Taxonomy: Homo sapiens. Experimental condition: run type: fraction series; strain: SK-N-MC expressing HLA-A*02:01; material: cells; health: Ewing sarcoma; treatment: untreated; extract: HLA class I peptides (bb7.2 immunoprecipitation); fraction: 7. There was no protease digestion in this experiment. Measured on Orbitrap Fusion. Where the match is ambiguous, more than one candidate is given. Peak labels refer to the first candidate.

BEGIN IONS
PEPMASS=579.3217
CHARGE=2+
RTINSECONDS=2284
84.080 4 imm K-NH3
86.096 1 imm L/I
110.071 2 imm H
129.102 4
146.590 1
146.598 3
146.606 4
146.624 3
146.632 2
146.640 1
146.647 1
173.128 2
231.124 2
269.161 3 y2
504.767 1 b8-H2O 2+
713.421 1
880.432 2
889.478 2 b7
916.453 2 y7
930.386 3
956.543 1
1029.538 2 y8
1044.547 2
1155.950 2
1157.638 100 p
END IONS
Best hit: KLEDFQKHL
Chance of being right: 90%
Modified residues: none
Formula: C53H84N14O15
Calculated mass: 1156.6241 Da
Error: +4.1 ppm
Share of listed intensity explained: 77%
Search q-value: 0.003
Protein: M-phase phosphoprotein 8 (MPHOSPH8, Q99549)
Position in protein: 544-552
Species: Homo sapiens
Order taken from the database: E3-K7, H8-L9